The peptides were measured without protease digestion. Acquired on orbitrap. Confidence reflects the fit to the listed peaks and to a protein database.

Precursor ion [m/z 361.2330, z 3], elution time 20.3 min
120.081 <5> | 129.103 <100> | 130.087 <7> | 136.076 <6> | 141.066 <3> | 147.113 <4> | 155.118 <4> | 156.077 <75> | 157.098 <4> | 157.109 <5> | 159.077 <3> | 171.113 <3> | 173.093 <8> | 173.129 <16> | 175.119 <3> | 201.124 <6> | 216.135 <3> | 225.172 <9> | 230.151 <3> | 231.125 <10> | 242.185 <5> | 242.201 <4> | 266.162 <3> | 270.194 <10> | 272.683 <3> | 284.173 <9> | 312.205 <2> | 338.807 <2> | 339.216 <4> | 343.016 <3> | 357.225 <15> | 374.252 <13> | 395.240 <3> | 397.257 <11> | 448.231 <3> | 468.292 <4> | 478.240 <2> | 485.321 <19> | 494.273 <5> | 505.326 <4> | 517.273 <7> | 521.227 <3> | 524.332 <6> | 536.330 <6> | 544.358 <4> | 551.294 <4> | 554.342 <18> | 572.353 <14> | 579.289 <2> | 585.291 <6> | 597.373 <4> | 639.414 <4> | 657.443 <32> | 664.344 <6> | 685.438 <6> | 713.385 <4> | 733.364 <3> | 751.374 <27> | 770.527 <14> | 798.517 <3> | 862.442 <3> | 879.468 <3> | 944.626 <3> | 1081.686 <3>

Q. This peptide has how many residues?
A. 9 residues.

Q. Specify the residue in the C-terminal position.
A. Histidine, written H.

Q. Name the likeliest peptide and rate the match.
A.
1. RLSKSIIKH 0.99

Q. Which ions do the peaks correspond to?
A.
mz,ion
156.077,y1
284.173,y2
397.257,y3
597.373,y5
270.194,b2
357.225,b3
485.321,b4
572.353,b5
685.438,b6
798.517,b7
266.162,y2-H2O
339.216,b3-H2O
468.292,b4-NH3
554.342,b5-H2O
242.201,a2
544.358,a5
657.443,a6
770.527,a7
1081.686,p

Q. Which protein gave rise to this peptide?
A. A-kinase anchor protein 11 (AKAP11, Q9UKA4), residues 941 to 949.

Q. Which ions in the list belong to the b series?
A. b2, b3, b4, b5, b6 and b7.

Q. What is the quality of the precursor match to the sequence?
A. Since the calculated m/z is 361.2329, the error works out to +0.4 ppm.

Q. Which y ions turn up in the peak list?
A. y1, y2, y3 and y5.